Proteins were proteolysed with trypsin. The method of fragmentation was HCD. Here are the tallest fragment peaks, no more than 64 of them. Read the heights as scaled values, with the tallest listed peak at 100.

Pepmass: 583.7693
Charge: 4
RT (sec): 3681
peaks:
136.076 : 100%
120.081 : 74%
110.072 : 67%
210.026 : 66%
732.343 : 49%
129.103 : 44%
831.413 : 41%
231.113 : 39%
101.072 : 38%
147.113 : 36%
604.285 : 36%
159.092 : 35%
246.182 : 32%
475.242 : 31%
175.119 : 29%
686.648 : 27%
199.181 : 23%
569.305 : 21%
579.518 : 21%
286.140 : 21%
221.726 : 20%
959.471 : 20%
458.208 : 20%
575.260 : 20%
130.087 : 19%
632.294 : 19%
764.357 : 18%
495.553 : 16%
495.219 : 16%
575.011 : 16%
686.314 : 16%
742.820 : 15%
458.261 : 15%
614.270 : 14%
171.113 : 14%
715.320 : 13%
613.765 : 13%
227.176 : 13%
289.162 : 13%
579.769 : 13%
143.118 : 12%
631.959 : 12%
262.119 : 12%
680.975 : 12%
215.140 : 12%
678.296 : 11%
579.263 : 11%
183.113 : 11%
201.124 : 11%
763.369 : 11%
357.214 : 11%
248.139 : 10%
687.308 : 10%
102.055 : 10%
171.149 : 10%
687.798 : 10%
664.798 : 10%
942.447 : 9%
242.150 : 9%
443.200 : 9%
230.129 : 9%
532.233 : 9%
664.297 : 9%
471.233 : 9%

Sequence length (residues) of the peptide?
It contains 17 residues.

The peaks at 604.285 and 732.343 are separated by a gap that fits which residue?
gap=128.058; residue=glutamine (Q); residue mass=128.059

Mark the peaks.
y1 +R at 175.12, y2 +N at 289.16, y3 +W at 475.24, y4 +E at 604.29, y5 +Q at 732.34, y6 +V at 831.41, y7 +Q at 959.47, y14^3 at 631.96, y15^3 +Y at 686.31, b8^2 at 575.26, y5-NH3 at 715.32, y7-NH3 at 942.45, y7-H2O^2 at 471.23, b10-H2O^2 at 678.30, b11-NH3^2 at 742.82, a1 at 101.07, a2 at 248.14, prec-H2O^4 at 579.26, prec-NH3^4 at 579.52, immonium E at 102.06, immonium H at 110.07, immonium F at 120.08, immonium Y at 136.08, immonium W at 159.09, prec-NH3^4 M+1 at 579.77, y14^3 M+1 at 632.29, y15^3 M+1 at 686.65

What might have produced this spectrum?
QFYYRDEFSHQVQEWNR, 99%

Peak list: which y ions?
y1, y2, y3, y4, y5, y6, y7, y14 and y15.

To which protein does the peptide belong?
Transcription elongation factor SPT6 (SUPT6H, Q7KZ85), residues 691 to 707.

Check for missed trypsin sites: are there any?
1 altogether: after R5.

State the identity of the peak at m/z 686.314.
m/z: 686.314 | Ion: y15^3 | Description: the last 15 residues (YYRDEFSHQVQEWNR), charge 3+